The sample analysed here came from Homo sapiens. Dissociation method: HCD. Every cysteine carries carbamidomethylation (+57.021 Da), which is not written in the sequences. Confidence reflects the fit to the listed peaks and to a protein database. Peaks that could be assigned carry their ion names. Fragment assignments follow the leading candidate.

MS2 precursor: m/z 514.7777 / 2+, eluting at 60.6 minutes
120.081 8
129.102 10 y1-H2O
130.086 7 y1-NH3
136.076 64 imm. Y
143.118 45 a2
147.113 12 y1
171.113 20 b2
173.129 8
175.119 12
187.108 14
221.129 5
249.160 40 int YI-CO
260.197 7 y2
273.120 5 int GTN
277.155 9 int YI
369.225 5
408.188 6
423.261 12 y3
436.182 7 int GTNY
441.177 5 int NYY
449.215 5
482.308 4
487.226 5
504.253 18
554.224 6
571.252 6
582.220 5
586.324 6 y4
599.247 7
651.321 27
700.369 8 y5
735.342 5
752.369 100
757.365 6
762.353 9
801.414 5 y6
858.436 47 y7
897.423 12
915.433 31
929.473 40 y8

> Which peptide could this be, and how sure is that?
VAGTNYYIK
Assignment confidence: confident

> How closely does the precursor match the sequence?
The m/z should be 514.7742 in theory, so the error is +6.8 ppm.

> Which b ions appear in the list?
b2.